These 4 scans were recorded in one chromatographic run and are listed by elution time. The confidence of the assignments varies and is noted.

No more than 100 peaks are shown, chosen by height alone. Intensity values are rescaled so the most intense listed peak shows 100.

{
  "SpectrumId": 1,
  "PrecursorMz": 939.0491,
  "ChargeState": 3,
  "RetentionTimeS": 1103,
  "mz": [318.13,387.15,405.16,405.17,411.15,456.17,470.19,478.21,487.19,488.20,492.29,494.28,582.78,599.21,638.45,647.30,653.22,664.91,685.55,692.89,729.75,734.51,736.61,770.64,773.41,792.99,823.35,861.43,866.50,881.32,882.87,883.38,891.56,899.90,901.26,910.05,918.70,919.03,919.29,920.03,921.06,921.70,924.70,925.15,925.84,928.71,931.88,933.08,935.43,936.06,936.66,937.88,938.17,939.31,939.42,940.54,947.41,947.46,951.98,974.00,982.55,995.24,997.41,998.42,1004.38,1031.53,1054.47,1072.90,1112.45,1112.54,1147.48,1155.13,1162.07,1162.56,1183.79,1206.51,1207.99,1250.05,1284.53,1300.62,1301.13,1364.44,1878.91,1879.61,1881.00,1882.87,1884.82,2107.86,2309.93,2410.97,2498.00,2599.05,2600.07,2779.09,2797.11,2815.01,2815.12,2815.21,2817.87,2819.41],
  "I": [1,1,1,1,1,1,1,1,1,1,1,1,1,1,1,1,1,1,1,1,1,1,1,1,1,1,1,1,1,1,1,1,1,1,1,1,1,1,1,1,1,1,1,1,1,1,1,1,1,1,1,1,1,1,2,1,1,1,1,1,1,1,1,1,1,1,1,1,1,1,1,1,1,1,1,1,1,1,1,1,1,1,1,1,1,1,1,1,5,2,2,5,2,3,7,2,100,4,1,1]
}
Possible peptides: {"SETSTSDNTETY(+79.97)QENTSSSGHPTFK": "very weak", "SETSTSDNTETYQENTSSS(+79.97)GHPTFK": "very weak", "SETSTSDNTETYQENTSS(+79.97)SGHPTFK": "very weak", "SETSTSDNTETYQENTS(+79.97)SSGHPTFK": "very weak"}
These differ only in where the modification sits.
Measured neutral mass: 2814.125 Da
Assignments, assuming the first:
- 947.46: y9
- 997.41: y17(2+)
- 2107.86: y18
- 2309.93: y20
- 2410.97: y21
- 2498.00: y22
- 2599.05: y23
- 318.13: b3
- 405.16: b4
- 387.15: b4-H2O
- 488.20: b5-H2O
- 2815.12: p
- 2600.07: y23 M+1

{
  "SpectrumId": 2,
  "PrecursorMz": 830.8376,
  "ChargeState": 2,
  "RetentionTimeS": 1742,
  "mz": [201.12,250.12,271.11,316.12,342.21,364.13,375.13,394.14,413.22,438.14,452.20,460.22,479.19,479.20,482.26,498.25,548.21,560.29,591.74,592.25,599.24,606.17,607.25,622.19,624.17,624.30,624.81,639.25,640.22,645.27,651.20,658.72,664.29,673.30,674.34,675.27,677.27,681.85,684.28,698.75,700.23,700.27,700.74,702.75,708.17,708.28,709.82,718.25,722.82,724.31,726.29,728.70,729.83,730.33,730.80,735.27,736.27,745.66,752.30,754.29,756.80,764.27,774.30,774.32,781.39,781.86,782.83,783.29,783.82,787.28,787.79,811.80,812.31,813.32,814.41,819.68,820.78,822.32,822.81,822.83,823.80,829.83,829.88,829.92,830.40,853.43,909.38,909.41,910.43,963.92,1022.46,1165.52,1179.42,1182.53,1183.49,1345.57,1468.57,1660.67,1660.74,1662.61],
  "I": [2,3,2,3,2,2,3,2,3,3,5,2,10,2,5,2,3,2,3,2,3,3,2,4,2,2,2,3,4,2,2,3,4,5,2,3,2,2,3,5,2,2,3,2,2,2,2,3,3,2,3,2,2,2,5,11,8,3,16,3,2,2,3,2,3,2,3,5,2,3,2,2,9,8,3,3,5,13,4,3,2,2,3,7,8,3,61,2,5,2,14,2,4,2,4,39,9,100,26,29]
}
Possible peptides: {"NSNYC(+57.02)LPSY(+79.97)TAYK": "very strong"}
Calculated mass: 1659.6640 Da
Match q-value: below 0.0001
Measured neutral mass: 1659.661 Da
Assignments:
- 482.26: y4
- 812.31: y6
- 909.38: y7
- 1022.46: y8
- 591.74: y9(2+)
- 1345.57: y10
- 316.12: b3
- 479.19: b4
- 752.30: b6
- 1179.42: b9
- 622.19: b5-NH3
- 735.27: b6-NH3
- 724.31: a6
- 822.32: p-NH3(2+)
- 1660.67: p
- 438.14: internal-NYC(+57.02)
- 592.25: y9(2+) M+1
- 736.27: b6-NH3 M+1
- 813.32: y6 M+1
- 822.83: p-NH3(2+) M+1

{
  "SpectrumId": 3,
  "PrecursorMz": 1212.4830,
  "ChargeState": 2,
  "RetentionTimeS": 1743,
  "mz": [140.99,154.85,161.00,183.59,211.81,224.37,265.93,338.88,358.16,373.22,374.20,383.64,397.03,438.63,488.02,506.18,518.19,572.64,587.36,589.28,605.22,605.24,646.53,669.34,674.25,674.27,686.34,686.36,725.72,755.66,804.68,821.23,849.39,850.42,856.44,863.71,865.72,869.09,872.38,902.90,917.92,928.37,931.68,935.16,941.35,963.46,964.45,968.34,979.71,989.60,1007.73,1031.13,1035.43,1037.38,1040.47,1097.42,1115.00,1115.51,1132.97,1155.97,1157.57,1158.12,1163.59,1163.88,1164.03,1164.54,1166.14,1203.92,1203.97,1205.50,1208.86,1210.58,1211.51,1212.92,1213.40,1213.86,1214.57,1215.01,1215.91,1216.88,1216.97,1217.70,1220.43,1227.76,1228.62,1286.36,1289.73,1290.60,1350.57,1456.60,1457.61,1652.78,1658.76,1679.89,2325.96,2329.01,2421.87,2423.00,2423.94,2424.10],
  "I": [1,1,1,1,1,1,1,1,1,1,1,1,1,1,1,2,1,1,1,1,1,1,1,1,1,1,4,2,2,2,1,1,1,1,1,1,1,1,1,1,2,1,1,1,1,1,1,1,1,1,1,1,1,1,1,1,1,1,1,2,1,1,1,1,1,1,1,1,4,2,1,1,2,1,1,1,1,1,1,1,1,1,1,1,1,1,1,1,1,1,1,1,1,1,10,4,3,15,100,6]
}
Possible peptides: {"SC(+57.02)DELS(+79.97)PVS(+79.97)PTQGGYPSEPTR": "weak", "SC(+57.02)DELS(+79.97)PVSPT(+79.97)QGGYPSEPTR": "very weak"}
These differ only in where the modification sits.
Measured neutral mass: 2422.951 Da
Assignments, assuming the first:
- 373.22: y3
- 686.34: y6
- 1456.60: y13
- 605.22: b5
- 968.34: b8
- 917.92: y17-H3PO4(2+)
- 2423.94: p
- 1457.61: y13 M+1

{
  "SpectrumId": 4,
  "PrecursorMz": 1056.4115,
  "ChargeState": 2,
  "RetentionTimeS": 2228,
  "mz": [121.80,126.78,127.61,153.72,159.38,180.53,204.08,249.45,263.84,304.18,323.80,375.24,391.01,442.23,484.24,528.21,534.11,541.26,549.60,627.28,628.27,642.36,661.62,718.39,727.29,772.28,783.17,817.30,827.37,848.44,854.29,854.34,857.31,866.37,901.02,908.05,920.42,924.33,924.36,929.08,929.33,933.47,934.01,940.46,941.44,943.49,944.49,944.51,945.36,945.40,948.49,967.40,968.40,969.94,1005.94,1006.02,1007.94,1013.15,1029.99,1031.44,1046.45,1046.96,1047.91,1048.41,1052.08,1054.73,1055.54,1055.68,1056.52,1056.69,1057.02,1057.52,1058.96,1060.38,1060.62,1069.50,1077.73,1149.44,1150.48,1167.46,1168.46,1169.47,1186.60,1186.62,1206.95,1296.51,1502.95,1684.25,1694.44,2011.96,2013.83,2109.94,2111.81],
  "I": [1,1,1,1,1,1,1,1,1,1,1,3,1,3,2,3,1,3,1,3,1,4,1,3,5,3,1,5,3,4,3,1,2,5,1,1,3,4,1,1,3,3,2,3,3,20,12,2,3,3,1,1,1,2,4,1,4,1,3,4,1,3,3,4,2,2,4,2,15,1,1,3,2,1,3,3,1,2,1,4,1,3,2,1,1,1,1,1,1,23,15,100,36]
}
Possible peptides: {"AEGEWEDQEALDYFS(+79.97)DK": "moderate", "AEGEWEDQEALDY(+79.97)FSDK": "very weak"}
These differ only in where the modification sits.
Measured neutral mass: 2110.808 Da
Assignments, assuming the first:
- 854.29: y6
- 1167.46: y9
- 817.30: b7
- 945.36: b8
- 1069.50: y9-H3PO4
- 1149.44: y9-H2O
- 854.34: y13-H2O(2+)
- 1047.91: p-NH3(2+)
- 2111.81: p
- 1048.41: p-NH3(2+) M+1
- 1168.46: y9 M+1

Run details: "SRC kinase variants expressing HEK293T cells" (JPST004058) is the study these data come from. The sample material stems from Homo sapiens. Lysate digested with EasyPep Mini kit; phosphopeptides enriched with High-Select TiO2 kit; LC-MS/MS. The sample: strain: HEK293T; material: cell lysate; extract: TiO2 phosphopeptide enrichment. Proteolytic enzyme: trypsin.